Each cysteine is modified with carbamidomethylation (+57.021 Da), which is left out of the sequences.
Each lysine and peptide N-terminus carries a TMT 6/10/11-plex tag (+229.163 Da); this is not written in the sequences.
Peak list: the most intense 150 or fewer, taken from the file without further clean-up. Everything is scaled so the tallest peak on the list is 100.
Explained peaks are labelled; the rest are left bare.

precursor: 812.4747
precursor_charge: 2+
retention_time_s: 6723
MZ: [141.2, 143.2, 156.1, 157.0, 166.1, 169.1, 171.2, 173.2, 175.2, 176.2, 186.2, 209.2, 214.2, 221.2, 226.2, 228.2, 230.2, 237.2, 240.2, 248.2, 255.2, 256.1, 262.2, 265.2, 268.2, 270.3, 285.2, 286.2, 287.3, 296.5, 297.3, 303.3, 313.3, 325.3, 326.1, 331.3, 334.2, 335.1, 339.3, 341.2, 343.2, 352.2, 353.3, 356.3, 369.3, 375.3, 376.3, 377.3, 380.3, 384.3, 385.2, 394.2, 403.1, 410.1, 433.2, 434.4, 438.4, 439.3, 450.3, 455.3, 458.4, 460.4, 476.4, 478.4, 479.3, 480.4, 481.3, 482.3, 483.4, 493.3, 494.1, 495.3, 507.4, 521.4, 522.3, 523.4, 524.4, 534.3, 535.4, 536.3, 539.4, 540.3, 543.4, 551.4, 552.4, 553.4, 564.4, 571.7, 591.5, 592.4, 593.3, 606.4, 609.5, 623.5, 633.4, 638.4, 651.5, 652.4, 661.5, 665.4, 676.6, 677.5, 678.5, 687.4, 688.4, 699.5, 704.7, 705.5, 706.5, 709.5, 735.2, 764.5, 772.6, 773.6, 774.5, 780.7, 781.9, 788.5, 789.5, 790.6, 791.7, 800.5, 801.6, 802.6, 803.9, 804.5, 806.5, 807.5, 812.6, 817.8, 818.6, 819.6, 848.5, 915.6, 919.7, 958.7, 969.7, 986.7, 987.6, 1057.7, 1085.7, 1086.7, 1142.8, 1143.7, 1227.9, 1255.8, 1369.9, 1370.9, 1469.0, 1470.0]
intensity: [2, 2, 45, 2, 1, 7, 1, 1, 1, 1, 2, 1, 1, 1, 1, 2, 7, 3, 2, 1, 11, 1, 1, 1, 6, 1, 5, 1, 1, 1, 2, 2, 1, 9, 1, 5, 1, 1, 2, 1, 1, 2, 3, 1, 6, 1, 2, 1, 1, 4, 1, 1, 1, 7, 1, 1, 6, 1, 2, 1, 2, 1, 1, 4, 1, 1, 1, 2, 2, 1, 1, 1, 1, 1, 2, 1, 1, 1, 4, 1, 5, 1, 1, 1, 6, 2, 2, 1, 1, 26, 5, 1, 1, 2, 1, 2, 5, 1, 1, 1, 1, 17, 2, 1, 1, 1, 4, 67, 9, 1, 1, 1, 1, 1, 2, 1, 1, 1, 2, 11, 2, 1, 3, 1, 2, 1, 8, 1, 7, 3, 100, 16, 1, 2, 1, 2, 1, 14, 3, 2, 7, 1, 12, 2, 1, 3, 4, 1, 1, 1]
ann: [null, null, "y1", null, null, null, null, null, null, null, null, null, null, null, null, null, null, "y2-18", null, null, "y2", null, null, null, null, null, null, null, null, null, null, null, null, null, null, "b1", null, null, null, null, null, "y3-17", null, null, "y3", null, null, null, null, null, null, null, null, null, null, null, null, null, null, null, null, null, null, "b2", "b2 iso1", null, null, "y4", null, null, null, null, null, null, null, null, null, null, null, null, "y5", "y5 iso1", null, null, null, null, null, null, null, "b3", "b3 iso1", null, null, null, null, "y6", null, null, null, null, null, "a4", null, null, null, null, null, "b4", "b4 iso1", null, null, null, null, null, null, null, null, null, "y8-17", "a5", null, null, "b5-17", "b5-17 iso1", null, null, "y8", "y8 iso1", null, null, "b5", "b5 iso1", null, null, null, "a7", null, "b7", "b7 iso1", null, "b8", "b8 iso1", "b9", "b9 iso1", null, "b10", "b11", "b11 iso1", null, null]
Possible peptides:
#1 TFNLIPAVGLNVH [confident]
Calculated monoisotopic mass: 1622.9347 Da
Precursor error: +0.1 ppm
Share of listed intensity explained: 67%
Taxon: Homo sapiens
Neutral mass: 1622.935 Da
Termini: one end was not made by the enzyme
Order not shown by the fragments: P6-A7

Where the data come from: Species sampled: Homo sapiens. Cleaved with trypsin. Fragmentation was carried out by HCD, with Orbitrap Fusion as the instrument. Fragment masses are of low resolution, good to about 0.5 m/z.